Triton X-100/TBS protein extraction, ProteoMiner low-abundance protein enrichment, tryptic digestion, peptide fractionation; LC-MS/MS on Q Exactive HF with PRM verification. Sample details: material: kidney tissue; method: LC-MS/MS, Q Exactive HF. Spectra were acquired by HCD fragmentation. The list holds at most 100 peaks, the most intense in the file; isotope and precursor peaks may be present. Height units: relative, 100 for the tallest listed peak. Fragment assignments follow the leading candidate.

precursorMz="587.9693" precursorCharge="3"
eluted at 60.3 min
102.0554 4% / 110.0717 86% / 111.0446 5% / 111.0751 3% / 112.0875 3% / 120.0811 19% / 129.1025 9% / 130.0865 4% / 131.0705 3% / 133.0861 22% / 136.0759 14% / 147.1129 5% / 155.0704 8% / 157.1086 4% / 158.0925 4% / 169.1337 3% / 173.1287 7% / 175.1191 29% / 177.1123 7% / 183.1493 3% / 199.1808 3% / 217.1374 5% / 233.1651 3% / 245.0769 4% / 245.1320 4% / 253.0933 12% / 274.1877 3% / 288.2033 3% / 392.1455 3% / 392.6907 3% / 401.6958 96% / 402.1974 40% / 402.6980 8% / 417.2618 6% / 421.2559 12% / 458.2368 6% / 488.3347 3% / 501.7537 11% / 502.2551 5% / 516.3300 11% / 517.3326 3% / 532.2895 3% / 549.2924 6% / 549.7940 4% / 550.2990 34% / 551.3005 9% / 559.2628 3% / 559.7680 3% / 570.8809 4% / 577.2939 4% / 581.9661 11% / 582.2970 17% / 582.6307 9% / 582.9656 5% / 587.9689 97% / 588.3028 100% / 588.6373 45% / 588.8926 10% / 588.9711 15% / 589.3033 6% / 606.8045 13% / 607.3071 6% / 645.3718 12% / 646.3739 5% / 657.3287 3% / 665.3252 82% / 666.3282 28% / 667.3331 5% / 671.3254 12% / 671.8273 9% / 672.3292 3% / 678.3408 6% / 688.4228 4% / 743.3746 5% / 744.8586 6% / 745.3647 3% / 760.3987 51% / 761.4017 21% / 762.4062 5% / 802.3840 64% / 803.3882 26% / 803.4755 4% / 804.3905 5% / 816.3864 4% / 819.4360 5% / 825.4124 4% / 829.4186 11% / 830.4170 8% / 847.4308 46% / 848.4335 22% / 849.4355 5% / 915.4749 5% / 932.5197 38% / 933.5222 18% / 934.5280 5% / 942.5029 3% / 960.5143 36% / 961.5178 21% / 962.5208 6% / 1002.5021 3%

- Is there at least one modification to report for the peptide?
  None.

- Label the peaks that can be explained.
  175.12 -> y1 +R, 274.19 -> y2 +V, 421.26 -> y3 +F, 550.30 -> y4 +E, 665.33 -> y5 +D, 802.38 -> y6 +H, 401.70 -> y6++, 915.47 -> y7 +I, 458.24 -> y7++, 1002.50 -> y8 +S, 501.75 -> y8++, 559.26 -> y9++ +D, 417.26 -> b3 +RLF, 516.33 -> b4 +V, 645.37 -> b5 +E, 760.40 -> b6 +D, 847.43 -> b7 +S, 960.51 -> b8 +I, 549.29 -> b9++ +H, 606.80 -> b10++ +D, 671.33 -> b11++ +E, 744.86 -> b12++ +F, 157.11 -> y1-H2O, 158.09 -> y1-NH3, 532.29 -> y4-H2O, 392.69 -> y6-H2O++, 743.37 -> b6-NH3, 829.42 -> b7-H2O, 942.50 -> b8-H2O, 488.33 -> a4, 819.44 -> a7, 932.52 -> a8, 581.97 -> p-H2O+++, 582.30 -> p-NH3+++, 587.97 -> p+++, 245.08 -> internal ED, 253.09 -> internal HD, 392.15 -> internal DEF, 102.06 -> Imm-E, 110.07 -> Imm-H, 112.09 -> Imm-R-NH3, 120.08 -> Imm-F, 111.08 -> Imm-H isotope, 402.20 -> y6++ isotope, 402.70 -> y6++ 2nd isotope, 502.26 -> y8++ isotope, 517.33 -> b4 isotope, 549.79 -> b9++ isotope, 551.30 -> y4 isotope, 559.77 -> y9++ isotope, 582.63 -> p-NH3+++ isotope, 582.97 -> p-NH3+++ 2nd isotope, 588.30 -> p+++ isotope, 588.64 -> p+++ 2nd isotope, 588.97 -> p+++ 3rd isotope, 607.31 -> b10++ isotope, 646.37 -> b5 isotope, 666.33 -> y5 isotope, 667.33 -> y5 2nd isotope, 671.83 -> b11++ isotope, 672.33 -> b11++ 2nd isotope, 745.36 -> b12++ isotope, 761.40 -> b6 isotope, 762.41 -> b6 2nd isotope, 803.39 -> y6 isotope, 804.39 -> y6 2nd isotope, 830.42 -> b7-H2O isotope, 848.43 -> b7 isotope, 849.44 -> b7 2nd isotope, 933.52 -> a8 isotope, 934.53 -> a8 2nd isotope, 961.52 -> b8 isotope, 962.52 -> b8 2nd isotope

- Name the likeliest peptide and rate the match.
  {"RLFVEDSIHDEFVR": 0.99}

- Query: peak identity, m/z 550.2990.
  m/z 550.2990 is identified as y4, representing the last 4 residues (EFVR), charge 1+.

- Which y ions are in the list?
  y1, y2, y3, y4, y5, y6, y7, y8 and y9.

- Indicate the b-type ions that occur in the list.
  b3, b4, b5, b6, b7, b8, b9, b10, b11 and b12.